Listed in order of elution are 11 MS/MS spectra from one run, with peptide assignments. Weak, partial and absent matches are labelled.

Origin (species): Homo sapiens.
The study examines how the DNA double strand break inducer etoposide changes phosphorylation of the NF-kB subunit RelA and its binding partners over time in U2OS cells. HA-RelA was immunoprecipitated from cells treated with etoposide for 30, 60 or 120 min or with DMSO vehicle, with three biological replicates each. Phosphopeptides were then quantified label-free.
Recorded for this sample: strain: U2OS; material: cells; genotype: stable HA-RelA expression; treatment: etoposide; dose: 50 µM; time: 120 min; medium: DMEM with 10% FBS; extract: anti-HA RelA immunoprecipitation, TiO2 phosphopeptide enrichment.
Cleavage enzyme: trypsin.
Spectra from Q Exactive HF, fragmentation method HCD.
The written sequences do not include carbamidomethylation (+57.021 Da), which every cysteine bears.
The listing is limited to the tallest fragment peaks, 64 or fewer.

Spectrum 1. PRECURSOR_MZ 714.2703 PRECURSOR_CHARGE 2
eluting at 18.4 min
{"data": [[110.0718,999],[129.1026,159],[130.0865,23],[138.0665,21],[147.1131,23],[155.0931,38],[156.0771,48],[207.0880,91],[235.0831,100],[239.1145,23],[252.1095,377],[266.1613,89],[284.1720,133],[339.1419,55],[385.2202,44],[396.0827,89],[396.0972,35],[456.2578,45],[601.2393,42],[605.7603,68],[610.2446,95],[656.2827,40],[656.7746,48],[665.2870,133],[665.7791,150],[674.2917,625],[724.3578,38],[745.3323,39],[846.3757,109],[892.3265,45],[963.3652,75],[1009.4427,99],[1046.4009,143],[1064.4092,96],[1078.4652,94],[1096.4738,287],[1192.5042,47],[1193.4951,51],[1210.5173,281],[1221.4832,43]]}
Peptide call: HNS(ph)YTCEATHK
Confidence: high
Not ruled out: none
Molecular formula: C55H83N18O23PS
Mass error: -5.3 ppm
Fragment annotation: 147.1131 y1 +K, 284.1720 y2 +H, 385.2202 y3 +T, 456.2578 y4 +A, 745.3323 y6 +CE, 846.3757 y7 +T, 1009.4427 y8 +Y, 252.1095 b2 +HN, 129.1026 y1-H2O, 130.0865 y1-NH3, 266.1613 y2-H2O, 1078.4652 y9-H3PO4, 1192.5042 y10-H3PO4, 235.0831 b2-NH3, 1046.4009 b9-H3PO4, 665.2870 prec-H3PO4^2, 239.1145 int TH, 110.0718 immonium H

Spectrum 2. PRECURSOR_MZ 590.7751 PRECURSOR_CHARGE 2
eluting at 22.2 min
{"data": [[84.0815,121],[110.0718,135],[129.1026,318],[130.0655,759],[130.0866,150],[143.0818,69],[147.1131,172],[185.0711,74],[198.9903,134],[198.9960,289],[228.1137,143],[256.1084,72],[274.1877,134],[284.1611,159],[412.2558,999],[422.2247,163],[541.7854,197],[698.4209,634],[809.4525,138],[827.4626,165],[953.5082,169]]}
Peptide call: S(ph)WEGTKPPAK
Confidence: high
Not ruled out: none
Molecular formula: C50H78N13O18P
Mass error: +2.6 ppm
Protein match: Breast cancer anti-estrogen resistance protein 1 (BCAR1, P56945)
Residues: 202-211
Species: Homo sapiens
Fragment annotation: 147.1131 y1 +K, 412.2558 y4 +PPA, 698.4209 y7 +GTK, 827.4626 y8 +E, 129.1026 y1-H2O, 130.0866 y1-NH3, 809.4525 y8-H2O, 256.1084 b2-H3PO4, 541.7854 prec-H3PO4^2, 84.0815 immonium K-NH3

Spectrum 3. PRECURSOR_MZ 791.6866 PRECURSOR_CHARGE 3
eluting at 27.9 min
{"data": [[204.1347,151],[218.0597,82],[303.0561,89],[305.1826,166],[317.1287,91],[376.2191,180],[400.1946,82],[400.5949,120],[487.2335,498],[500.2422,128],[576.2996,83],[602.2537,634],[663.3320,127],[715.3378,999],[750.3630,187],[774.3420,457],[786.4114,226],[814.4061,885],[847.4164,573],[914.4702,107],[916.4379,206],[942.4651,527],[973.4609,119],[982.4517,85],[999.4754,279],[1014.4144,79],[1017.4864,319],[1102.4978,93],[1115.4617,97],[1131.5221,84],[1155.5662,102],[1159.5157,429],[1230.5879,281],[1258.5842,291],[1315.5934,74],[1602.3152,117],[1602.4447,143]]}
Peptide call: RQDSDLVQCGVTS(ph)PSSAEATGK
Confidence: very high
Not ruled out: none
Molecular formula: C91H154N29O41PS
Mass error: +2.7 ppm
Protein match: Chromobox protein homolog 8 (CBX8, Q9HC52)
Residues: 253-274
Species: Homo sapiens
Fragment annotation: 204.1347 y2 +GK, 305.1826 y3 +T, 376.2191 y4 +A, 576.2996 y6 +AE, 663.3320 y7 +S, 750.3630 y8 +S, 847.4164 y9 +P, 1014.4144 y10 +S(ph), 1115.4617 y11 +T, 400.1946 b3 +RQD, 602.2537 b5 +SD, 715.3378 b6 +L, 814.4061 b7 +V, 942.4651 b8 +Q, 1102.4978 b9 +C, 1159.5157 b10 +G, 1258.5842 b11 +V, 916.4379 y10-H3PO4, 1017.4864 y11-H3PO4, 786.4114 a7, 914.4702 a8, 1131.5221 a10, 1230.5879 a11, 218.0597 int CG, 317.1287 int CGV

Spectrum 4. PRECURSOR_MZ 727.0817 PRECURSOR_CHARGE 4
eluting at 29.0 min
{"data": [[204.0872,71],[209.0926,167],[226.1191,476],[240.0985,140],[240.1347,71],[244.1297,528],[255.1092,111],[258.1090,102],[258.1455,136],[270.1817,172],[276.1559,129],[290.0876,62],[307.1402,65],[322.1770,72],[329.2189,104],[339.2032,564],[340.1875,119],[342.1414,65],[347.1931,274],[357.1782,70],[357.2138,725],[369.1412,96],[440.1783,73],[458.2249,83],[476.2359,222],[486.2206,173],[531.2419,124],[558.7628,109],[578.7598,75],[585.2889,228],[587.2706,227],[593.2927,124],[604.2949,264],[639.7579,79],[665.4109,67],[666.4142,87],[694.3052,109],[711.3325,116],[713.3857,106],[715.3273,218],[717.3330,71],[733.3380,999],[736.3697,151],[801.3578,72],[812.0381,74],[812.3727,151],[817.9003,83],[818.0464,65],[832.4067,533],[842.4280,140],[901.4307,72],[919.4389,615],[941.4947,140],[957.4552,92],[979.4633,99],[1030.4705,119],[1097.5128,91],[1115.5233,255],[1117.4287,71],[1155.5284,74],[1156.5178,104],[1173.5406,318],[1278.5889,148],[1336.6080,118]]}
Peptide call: DKLPSTAEVKEDSAYGS(ph)QSVEQEAEK
Confidence: very high
Not ruled out: none
Molecular formula: C118H190N31O52P
Mass error: +2.2 ppm
Protein match: Nuclear factor NF-kappa-B p100 subunit (NFKB2, Q00653)
Residues: 854-879
Species: Homo sapiens
Fragment annotation: 276.1559 y2 +EK, 347.1931 y3 +A, 476.2359 y4 +E, 604.2949 y5 +Q, 733.3380 y6 +E, 832.4067 y7 +V, 919.4389 y8 +S, 244.1297 b2 +DK, 357.2138 b3 +L, 713.3857 b7, 842.4280 b8 +E, 941.4947 b9 +V, 736.3697 b14^2, 817.9003 b15^2 +Y, 258.1455 y2-H2O, 458.2249 y4-H2O, 587.2706 y5-NH3, 715.3273 y6-H2O, 901.4307 y8-H2O, 1030.4705 y9-NH3, 558.7628 y10-H3PO4^2, 1173.5406 y11-H3PO4, 1336.6080 y12-H3PO4, 226.1191 b2-H2O, 339.2032 b3-H2O, 340.1875 b3-NH3, 329.2189 a3, 240.0985 int EQ-H2O, 258.1090 int EQ, 357.1782 int VEQ, 486.2206 int VEQE, 585.2889 int PSTAEV

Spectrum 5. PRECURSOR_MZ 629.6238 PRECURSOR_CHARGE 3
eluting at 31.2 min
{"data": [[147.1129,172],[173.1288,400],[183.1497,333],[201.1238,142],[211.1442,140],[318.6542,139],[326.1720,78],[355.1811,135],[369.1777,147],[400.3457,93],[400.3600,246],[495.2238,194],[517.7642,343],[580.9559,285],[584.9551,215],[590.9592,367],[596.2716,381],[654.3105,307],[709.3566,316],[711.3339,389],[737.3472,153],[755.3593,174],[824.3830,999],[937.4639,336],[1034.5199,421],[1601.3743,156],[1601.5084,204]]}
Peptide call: S(ph)SFRGHTPLDLTCSTK
Confidence: low
Not ruled out: SS(ph)FRGHTPLDLTCSTK (very low)
The peaks do not settle the modification site.
Protein match: Nuclear factor NF-kappa-B p100 subunit (NFKB2, Q00653)
Residues: 726-741
Species: Homo sapiens
Fragment annotation (first sequence): 147.1129 y1 +K, 495.2238 y4 +CST, 596.2716 y5 +T, 709.3566 y6 +L, 355.1811 y6^2, 824.3830 y7 +D, 937.4639 y8 +L, 1034.5199 y9 +P, 517.7642 y9^2, 654.3105 b6-H3PO4, 755.3593 b7-H3PO4, 183.1497 int PL-CO, 211.1442 int PL, 326.1720 int PLD

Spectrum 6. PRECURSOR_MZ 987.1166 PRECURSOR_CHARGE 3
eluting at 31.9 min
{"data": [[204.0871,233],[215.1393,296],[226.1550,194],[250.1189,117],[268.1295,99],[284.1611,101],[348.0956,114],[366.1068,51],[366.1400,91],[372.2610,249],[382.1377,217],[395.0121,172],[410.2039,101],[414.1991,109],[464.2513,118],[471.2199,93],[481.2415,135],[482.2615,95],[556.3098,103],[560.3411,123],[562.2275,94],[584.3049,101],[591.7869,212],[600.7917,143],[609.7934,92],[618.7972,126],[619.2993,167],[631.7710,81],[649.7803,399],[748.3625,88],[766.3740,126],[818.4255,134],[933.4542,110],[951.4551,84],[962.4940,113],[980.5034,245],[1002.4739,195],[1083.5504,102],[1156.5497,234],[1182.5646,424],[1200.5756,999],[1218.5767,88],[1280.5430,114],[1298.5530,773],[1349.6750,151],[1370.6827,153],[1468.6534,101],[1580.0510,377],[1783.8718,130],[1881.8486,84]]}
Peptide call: TLS(ph)PTPASATAPTSQGIPTS(ph)DEESTPKK
Confidence: high
Not ruled out: none
Molecular formula: C118H197N31O53P2
Mass error: +4.4 ppm
Protein match: Inner centromere protein (INCENP, Q9NQS7)
Residues: 195-222
Species: Homo sapiens
Fragment annotation: 372.2610 y3 +PKK, 560.3411 y5 +ST, 818.4255 y7 +EE, 933.4542 y8 +D, 1298.5530 y11 +PTS(ph), 649.7803 y11^2, 1468.6534 y13 +GI, 1881.8486 y17, 215.1393 b2 +TL, 382.1377 b3 +S(ph), 1002.4739 y9-H3PO4, 1200.5756 y11-H3PO4, 1280.5430 y11-H2O, 600.7917 y11-H3PO4^2, 1370.6827 y13-H3PO4, 1783.8718 y17-H3PO4, 284.1611 b3-H3PO4, 482.2615 b5-H3PO4, 562.2275 b5-H2O, 980.5034 b11-H3PO4, 226.1550 int PK, 348.0956 int S(ph)PT-H2O, 366.1068 int S(ph)PT, 414.1991 int PTSQ, 471.2199 int PTSQG, 584.3049 int PTSQGI

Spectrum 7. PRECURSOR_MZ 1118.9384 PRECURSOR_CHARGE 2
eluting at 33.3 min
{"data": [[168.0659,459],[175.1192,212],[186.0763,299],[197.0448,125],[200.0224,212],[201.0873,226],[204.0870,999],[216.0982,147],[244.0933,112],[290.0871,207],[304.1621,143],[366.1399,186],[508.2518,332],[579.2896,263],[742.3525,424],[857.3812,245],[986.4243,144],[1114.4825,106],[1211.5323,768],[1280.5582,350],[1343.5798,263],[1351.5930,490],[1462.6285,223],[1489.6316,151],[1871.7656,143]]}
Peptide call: AEENTDQAS(ph)PQEDYAGFER
Confidence: very high
Not ruled out: none
Molecular formula: C89H130N25O41P
Mass error: +1.3 ppm
Protein match: Midasin (MDN1, Q9NU22)
Residues: 4530-4548
Species: Homo sapiens
Fragment annotation: 175.1192 y1 +R, 304.1621 y2 +E, 508.2518 y4 +GF, 579.2896 y5 +A, 742.3525 y6 +Y, 857.3812 y7 +D, 986.4243 y8 +E, 1114.4825 y9 +Q, 1211.5323 y10 +P, 201.0873 b2 +AE, 1280.5582 y11-H3PO4, 1351.5930 y12-H3PO4, 216.0982 int NT, 244.0933 int EN

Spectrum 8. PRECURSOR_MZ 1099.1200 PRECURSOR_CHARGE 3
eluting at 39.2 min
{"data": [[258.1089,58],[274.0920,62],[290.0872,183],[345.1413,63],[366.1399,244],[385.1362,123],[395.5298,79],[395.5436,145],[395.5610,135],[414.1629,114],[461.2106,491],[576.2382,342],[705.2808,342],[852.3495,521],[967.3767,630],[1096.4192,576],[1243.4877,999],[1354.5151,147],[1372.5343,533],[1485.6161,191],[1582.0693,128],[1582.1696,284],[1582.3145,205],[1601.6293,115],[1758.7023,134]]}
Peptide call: SSTSSSSSDNQGPSVEGTDLEFEDFEDNGDR
Confidence: high
Not ruled out: none
Molecular formula: C131H195N37O63
Mass error: +5.7 ppm
Protein match: Activating molecule in BECN1-regulated autophagy protein 1 (AMBRA1, Q9C0C7)
Residues: 755-785
Species: Homo sapiens
Fragment annotation: 461.2106 y4, 576.2382 y5 +D, 705.2808 y6 +E, 852.3495 y7 +F, 967.3767 y8 +D, 1096.4192 y9 +E, 1243.4877 y10 +F, 1372.5343 y11 +E, 1485.6161 y12 +L, 1758.7023 y15 +GTD, 1354.5151 y11-H2O, 258.1089 b3-H2O, 345.1413 b4-H2O

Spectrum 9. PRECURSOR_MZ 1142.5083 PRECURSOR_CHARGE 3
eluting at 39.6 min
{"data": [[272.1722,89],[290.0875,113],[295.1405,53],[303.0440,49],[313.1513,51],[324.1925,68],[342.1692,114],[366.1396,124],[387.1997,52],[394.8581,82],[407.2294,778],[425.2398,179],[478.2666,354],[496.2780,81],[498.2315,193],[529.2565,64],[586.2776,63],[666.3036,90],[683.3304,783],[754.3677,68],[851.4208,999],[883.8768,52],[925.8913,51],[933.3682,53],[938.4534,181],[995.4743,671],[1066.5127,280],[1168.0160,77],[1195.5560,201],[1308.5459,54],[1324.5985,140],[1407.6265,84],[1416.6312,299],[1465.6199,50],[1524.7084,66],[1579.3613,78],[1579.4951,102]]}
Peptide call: (pyro)-QVLTAPGSAGQPRS(ph)EDEDSLEEAGSPAPGPCPR
Confidence: low
Not ruled out: (pyro)-QVLTAPGSAGQPRSEDEDS(ph)LEEAGSPAPGPCPR (very low); (pyro)-QVLTAPGS(ph)AGQPRSEDEDSLEEAGSPAPGPCPR (very low)
The peaks do not settle the modification site.
Protein match: Kelch domain-containing protein 4 (KLHDC4, Q8TBB5)
Residues: 400-432
Species: Homo sapiens
Fragment annotation (first sequence): 272.1722 y2 +PR, 529.2565 y4 +PC, 586.2776 y5 +G, 683.3304 y6 +P, 342.1692 y6^2, 754.3677 y7 +A, 851.4208 y8 +P, 938.4534 y9 +S, 995.4743 y10 +G, 1066.5127 y11 +A, 1195.5560 y12 +E, 1324.5985 y13 +E, 1524.7084 y15 +SL, 1465.6199 y28^2, 324.1925 b3 +(pyro)-QVL, 425.2398 b4 +T, 496.2780 b5 +A, 666.3036 y6-NH3, 1168.0160 y22-H3PO4^2, 1416.6312 y28-H3PO4^2, 407.2294 b4-H2O, 478.2666 b5-H2O, 313.1513 int APGS, 498.2315 int PGSAGQ

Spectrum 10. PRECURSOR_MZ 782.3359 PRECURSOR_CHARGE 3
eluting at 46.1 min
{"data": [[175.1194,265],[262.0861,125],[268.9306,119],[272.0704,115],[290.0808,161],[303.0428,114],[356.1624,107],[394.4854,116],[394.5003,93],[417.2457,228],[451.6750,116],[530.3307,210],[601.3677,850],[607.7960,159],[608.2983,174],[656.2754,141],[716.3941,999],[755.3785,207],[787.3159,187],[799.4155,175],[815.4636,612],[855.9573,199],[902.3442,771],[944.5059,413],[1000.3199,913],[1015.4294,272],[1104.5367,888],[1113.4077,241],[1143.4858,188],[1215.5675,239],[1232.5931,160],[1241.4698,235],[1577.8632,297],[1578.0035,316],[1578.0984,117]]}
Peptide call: S(ph)NDRNSMDIQCEVDALLER
Confidence: low
Not ruled out: SNDRNS(ph)MDIQCEVDALLER (low)
The peaks do not settle the modification site.
Protein match: Kinesin-like protein KIF23 (KIF23, Q02241)
Residues: 155-173
Species: Homo sapiens
Fragment annotation (first sequence): 175.1194 y1 +R, 417.2457 y3 +LE, 530.3307 y4 +L, 601.3677 y5 +A, 716.3941 y6 +D, 815.4636 y7 +V, 944.5059 y8 +E, 1104.5367 y9 +C, 1232.5931 y10 +Q, 1000.3199 b8, 1113.4077 b9 +I, 1241.4698 b10 +Q, 1215.5675 y10-NH3, 607.7960 y10-H2O^2, 656.2754 b6-H3PO4, 787.3159 b7-H3PO4, 902.3442 b8-H3PO4, 451.6750 b8-H3PO4^2, 1015.4294 b9-H3PO4, 1143.4858 b10-H3PO4, 262.0861 int CE-CO, 272.0704 int CE-H2O, 290.0808 int CE, 608.2983 y10-H2O^2 13C

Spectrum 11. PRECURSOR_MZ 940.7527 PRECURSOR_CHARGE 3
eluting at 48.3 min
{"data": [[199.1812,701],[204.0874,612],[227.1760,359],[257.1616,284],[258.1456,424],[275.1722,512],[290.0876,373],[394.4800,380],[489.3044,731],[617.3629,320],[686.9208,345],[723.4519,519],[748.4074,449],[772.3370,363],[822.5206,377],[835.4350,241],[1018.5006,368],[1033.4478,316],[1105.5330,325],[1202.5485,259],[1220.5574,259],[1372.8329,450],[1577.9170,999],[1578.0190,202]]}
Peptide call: LLEDGEDFNLGDALDSS(ph)NSMQTIQK
Confidence: moderate
Not ruled out: LLEDGEDFNLGDALDS(ph)SNSMQTIQK (very low)
The peaks do not settle the modification site.
Protein match: Keratin, type I cytoskeletal 18 (KRT18, P05783)
Residues: 383-407
Species: Homo sapiens
Fragment annotation (first sequence): 275.1722 y2 +QK, 489.3044 y4 +TI, 617.3629 y5 +Q, 748.4074 y6 +M, 835.4350 y7 +S, 227.1760 b2 +LL, 772.3370 b7, 1033.4478 b9 +FN, 257.1616 y2-H2O, 258.1456 y2-NH3, 1018.5006 y9-H3PO4, 1105.5330 y10-H3PO4, 1220.5574 y11-H3PO4, 199.1812 a2